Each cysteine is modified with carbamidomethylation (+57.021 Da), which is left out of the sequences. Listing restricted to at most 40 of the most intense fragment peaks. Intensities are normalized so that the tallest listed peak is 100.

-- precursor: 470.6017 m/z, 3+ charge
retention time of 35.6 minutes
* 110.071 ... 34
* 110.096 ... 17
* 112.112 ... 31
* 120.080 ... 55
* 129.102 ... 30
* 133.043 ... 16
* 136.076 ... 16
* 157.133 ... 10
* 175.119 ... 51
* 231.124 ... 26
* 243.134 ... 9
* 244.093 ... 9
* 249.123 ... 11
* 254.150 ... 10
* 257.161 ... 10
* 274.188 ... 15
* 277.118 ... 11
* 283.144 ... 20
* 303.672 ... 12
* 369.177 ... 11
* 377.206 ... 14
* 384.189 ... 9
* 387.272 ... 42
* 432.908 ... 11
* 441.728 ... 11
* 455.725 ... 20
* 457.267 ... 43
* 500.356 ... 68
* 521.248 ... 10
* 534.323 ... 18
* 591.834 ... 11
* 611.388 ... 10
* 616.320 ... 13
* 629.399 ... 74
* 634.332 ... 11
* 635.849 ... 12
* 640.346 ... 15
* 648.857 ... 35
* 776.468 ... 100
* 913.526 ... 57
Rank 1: (+26.02)-INDKHFEIIVR (0.90)
Mods: an acetaldehyde adduct on the N-terminus
Theoretical neutral mass: 1408.7827 Da
Precursor error: +0.4 ppm
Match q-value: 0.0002
Source protein: DNA-directed RNA polymerase subunit beta' (rpoC, A0A2G9IHY2)
Taxon: Prevotella intermedia
Observed mass: 1408.783 Da
Peak labels: {"110.071": "imm(H)", "112.112": "a1", "120.080": "imm(F)", "175.119": "y1", "243.134": "EI internal", "249.123": "FE-CO internal", "254.150": "b2", "257.161": "y2-NH3", "274.188": "y2", "277.118": "FE internal", "369.177": "b3", "387.272": "y3", "455.725": "b7++", "457.267": "y7++", "500.356": "y4", "611.388": "y5-H2O", "616.320": "b5-H2O", "629.399": "y5", "634.332": "b5", "635.849": "y10++", "776.468": "y6", "913.526": "y7"}

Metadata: The material is from Prevotella intermedia ATCC 25611 = DSM 20706. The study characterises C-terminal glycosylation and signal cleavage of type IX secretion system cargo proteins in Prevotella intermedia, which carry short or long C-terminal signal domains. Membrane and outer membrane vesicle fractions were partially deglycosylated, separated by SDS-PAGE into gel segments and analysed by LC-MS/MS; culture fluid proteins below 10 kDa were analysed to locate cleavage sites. Digestion of the proteins employed trypsin. Measurements were performed with Orbitrap Fusion Lumos as the instrument.